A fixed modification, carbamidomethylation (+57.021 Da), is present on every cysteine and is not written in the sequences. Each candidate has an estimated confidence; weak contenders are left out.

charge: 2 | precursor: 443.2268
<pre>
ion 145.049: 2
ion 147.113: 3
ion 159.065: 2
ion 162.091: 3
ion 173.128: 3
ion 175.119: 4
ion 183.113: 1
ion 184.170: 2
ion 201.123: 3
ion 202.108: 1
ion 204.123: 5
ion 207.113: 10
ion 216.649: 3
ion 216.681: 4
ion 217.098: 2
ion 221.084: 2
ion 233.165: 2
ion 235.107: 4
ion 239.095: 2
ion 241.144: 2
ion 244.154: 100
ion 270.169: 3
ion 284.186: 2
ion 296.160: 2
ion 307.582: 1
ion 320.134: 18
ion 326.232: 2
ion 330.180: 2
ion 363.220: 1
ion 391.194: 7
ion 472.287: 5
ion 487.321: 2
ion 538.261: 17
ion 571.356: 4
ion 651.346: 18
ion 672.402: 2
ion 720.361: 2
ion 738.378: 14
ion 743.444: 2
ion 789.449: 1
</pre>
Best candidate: FSLFSER
ID confidence: very strong, 99%
Mods: none
Formula: C41H60N10O12
Precursor error: -0.2 ppm
Matched intensity: 30%
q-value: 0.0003
Measured neutral mass: 884.439 Da
Order taken from the database: S5-E6
Peak labels: y1+ 175.119 | a2+ 207.113 | b2-H2O+ 217.098 | b2+ 235.107 | b3-H2O+ 330.180 | y3+ 391.194 | y4+ 538.261 | y5+ 651.346 | y6-H2O+ 720.361 | y6+ 738.378

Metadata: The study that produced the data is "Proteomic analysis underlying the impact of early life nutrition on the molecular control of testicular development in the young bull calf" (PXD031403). Species of origin: Bos taurus. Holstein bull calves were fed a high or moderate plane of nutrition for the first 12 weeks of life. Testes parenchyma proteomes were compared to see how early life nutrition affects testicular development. Experimental condition: material: testes parenchyma. The digest was prepared with trypsin. The mass spectrometer used was Q Exactive, with HCD as the fragmentation method.